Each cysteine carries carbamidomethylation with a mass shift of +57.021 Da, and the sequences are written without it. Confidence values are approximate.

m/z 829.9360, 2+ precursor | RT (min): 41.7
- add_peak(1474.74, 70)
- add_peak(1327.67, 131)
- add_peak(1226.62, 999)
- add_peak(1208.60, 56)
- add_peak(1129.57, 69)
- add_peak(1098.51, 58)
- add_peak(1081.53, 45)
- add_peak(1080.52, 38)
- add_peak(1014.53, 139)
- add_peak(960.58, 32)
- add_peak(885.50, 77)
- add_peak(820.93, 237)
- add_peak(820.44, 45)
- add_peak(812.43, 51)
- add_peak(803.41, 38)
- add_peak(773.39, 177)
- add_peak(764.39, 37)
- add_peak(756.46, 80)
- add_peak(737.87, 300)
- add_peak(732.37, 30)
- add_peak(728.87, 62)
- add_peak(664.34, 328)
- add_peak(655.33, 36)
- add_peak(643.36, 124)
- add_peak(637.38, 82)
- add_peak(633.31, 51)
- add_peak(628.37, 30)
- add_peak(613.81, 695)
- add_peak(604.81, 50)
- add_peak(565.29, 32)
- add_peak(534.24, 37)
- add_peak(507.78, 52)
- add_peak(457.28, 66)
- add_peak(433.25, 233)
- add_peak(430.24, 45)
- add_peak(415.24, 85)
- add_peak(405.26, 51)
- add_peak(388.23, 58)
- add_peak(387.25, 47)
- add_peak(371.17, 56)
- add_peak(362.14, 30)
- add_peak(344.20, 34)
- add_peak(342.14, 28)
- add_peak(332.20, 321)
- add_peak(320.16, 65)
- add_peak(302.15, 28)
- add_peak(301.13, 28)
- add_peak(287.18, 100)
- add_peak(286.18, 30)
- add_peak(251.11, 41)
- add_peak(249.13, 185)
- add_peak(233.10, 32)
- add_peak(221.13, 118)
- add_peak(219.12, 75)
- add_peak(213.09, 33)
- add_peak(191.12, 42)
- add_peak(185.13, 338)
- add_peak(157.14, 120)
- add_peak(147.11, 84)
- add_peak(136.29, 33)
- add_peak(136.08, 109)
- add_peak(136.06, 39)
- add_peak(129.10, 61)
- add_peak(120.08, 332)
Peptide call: IAFTPDEEIGRGPEK
Conf.: very high
Modifications: none
Chemical formula: C73H115N19O25
Precursor error: +15.8 ppm
Ions assigned: immonium F = 120.08 | y1-H2O = 129.10 | y1 = 147.11 | a2 = 157.14 | b2 = 185.13 | internal AF-CO = 191.12 | internal PD = 213.09 | internal AF = 219.12 | internal FT-CO = 221.13 | internal FT = 249.13 | internal AFT-H2O = 302.15 | internal AFT = 320.16 | b3 = 332.20 | internal PDE = 342.14 | a4 = 405.26 | b4-H2O = 415.24 | y4 = 430.24 | b4 = 433.25 | y9 2+ = 507.78 | y10 2+ = 565.29 | y11-H2O 2+ = 604.81 | y11 2+ = 613.81 | y6 = 643.36 | y12-H2O 2+ = 655.33 | y12 2+ = 664.34 | y13-H2O 2+ = 728.87 | y13 2+ = 737.87 | y14-H2O 2+ = 764.39 | y14 2+ = 773.39 | precursor-H2O 2+ = 820.93 | y8 = 885.50 | y9 = 1014.53 | y10 = 1129.57 | y11-H2O = 1208.60 | y11 = 1226.62 | y12 = 1327.67 | y13 = 1474.74

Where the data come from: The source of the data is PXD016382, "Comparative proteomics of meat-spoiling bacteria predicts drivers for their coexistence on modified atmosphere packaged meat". The sample: material: bacterial cells; medium: meat simulation medium; time: exponential growth phase. Proteins were proteolysed with trypsin. Setup: Q Exactive HF-X, HCD.